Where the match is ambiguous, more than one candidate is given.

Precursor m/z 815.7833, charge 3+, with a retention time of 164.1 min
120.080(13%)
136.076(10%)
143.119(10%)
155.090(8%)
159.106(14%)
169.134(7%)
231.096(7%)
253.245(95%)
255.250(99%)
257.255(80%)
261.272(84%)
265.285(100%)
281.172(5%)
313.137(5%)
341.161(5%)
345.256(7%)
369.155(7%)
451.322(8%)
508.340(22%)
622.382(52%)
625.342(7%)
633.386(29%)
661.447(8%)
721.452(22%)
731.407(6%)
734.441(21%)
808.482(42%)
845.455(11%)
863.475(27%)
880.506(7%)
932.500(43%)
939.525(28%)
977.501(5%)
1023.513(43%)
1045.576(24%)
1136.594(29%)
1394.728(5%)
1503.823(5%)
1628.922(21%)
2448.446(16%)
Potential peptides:
  [TMTpro]-GTGLTEC[Carbamidomethyl]ILSGIMSVNGK[TMTpro]: 99%
Theoretical neutral mass: 2444.3264 Da; Explained intensity: 32%; Cleavages seen: 11 of 17; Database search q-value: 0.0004; Observed mass: 2444.328 Da; Termini: one end was not made by the enzyme
Annotation:
120.080(13%) (n/a)
136.076(10%) (n/a)
143.119(10%) (n/a)
155.090(8%) (n/a)
159.106(14%) (n/a)
169.134(7%) (n/a)
231.096(7%) (n/a)
253.245(95%) (n/a)
255.250(99%) (n/a)
257.255(80%) (n/a)
261.272(84%) (n/a)
265.285(100%) (n/a)
281.172(5%) (n/a)
313.137(5%) (n/a)
341.161(5%) (n/a)
345.256(7%) (n/a)
369.155(7%) (n/a)
451.322(8%) (y1)
508.340(22%) (y2)
622.382(52%) (y3)
625.342(7%) (n/a)
633.386(29%) (b4)
661.447(8%) (n/a)
721.452(22%) (y4)
731.407(6%) (n/a)
734.441(21%) (b5)
808.482(42%) (y5)
845.455(11%) (b6-H2O)
863.475(27%) (b6)
880.506(7%) (n/a)
932.500(43%) (n/a)
939.525(28%) (y6)
977.501(5%) (n/a)
1023.513(43%) (b7)
1045.576(24%) (n/a)
1136.594(29%) (b8)
1394.728(5%) (n/a)
1503.823(5%) (n/a)
1628.922(21%) (n/a)
2448.446(16%) (n/a)

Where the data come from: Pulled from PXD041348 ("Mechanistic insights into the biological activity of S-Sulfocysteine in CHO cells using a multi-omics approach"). The sample was sourced from Cricetulus griseus. Sample conditions: run type: fraction series; strain: CHO-K1 GS; material: cells; extract: tryptic peptides, high pH reversed-phase fraction; fraction: fraction 4. The protein sample was treated with trypsin for digestion. Instrument | timsTOF Pro.